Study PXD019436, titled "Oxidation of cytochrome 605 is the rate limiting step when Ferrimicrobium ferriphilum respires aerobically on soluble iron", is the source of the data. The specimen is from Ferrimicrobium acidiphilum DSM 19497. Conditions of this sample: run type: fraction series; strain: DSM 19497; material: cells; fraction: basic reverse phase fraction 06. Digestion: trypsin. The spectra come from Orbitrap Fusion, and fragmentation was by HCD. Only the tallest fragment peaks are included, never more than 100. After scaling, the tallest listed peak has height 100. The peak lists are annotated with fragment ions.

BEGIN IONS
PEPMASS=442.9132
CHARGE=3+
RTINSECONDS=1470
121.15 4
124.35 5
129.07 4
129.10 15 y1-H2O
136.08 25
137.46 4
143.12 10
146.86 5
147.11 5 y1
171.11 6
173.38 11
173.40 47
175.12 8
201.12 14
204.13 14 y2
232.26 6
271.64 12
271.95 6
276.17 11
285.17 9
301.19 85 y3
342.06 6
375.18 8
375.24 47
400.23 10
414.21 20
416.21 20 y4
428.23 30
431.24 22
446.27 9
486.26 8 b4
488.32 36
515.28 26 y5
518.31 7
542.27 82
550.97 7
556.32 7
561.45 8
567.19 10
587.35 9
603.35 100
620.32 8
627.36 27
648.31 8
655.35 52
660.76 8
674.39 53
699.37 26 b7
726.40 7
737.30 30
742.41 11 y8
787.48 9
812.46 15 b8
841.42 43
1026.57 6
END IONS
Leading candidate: IKEN[+0.9840]VGGLVDPGK (0.95)
Mods: deamidation on N4; Error: -1.0 ppm; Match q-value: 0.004; Protein: Protein-export membrane protein SecF (secF, A0A0D8FY72); Organism: Ferrimicrobium acidiphilum; Measured neutral mass: 1325.718 Da